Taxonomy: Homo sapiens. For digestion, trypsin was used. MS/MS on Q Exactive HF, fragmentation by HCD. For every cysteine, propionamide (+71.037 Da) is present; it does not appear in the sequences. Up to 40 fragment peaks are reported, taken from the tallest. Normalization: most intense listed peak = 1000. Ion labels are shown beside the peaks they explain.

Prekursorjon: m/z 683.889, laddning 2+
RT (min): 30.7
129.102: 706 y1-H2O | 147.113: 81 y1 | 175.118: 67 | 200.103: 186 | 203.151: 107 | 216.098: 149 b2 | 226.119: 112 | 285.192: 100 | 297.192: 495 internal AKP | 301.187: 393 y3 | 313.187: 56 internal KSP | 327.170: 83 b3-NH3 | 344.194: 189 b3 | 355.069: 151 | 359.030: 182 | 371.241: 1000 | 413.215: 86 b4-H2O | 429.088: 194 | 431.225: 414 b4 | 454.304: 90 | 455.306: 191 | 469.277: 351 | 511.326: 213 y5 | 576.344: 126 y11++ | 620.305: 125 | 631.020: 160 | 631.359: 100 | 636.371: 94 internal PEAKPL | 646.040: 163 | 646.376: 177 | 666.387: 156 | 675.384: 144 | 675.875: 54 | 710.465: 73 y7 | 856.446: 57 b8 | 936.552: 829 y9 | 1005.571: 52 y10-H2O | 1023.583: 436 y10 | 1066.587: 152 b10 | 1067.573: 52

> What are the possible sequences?
TNKSPEAKPLPGK (0.99)

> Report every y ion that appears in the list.
y1, y3, y5, y7, y9, y10 and y11.

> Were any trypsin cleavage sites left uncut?
1 missed: after K3.

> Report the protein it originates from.
28S rRNA (cytosine(4447)-C(5))-methyltransferase (NOP2, P46087), residues 64 to 76.